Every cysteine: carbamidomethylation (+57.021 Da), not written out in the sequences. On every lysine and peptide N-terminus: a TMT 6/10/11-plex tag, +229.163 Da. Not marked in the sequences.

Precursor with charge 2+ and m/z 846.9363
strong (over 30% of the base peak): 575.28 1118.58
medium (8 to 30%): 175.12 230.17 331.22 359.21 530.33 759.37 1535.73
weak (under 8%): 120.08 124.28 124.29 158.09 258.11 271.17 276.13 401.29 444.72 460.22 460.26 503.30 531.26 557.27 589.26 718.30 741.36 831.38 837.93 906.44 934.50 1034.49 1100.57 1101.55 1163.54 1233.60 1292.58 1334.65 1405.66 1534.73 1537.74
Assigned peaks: 175.12 y1 +R, 401.29 y3 +LL, 530.33 y4 +E, 934.50 y7 +FQE, 1118.58 y9 +PS, 1233.60 y10 +D, 1334.65 y11 +T, 359.21 b1 +E, 460.26 b2 +T, 575.28 b3 +D, 759.37 b5 +PS, 906.44 b6 +F, 1034.49 b7 +Q, 1163.54 b8 +E, 1292.58 b9 +E, 1405.66 b10 +L, 158.09 y1-NH3, 271.17 y2-NH3, 1100.57 y9-H2O, 1101.55 y9-NH3, 557.27 b3-H2O, 741.36 b5-H2O, 331.22 a1, 837.93 precursor-H2O 2+, 258.11 QE internal, 276.13 FQ internal, 460.22 PSFQ internal, 589.26 PSFQE internal, 718.30 PSFQEE internal, 120.08 imm. F, 230.17 whole tag
Plausible peptides:
#1 ETDPSFQEELLR	0.99
Modified residues: only the fixed ones
Elemental formula: C71[13C]4H118N17[15N]O26
Monoisotopic mass: 1691.8569 Da
Share of listed intensity explained: 90%
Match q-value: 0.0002
Source protein: ENTH domain-containing protein (CHLRE_09g393136v5, A0A2K3DEC1)
Order not shown by the fragments: P4-S5

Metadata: Origin (species): Chlamydomonas reinhardtii. The study asks how the kinase CDKL5 (LF5) is activated by LF2 and how its loss changes cilia in Chlamydomonas. Purified flagella from wild type and lf5 mutant cells, along with CDKL5 mutant and rescued strains, were compared by TMT-labelled proteomics and phosphoproteomics. Each run holds a TMT mix of several strains. Recorded for this sample: method: TMT 6-plex, Q Exactive Plus. Digestion enzyme: trypsin. Ion dissociation was performed by HCD.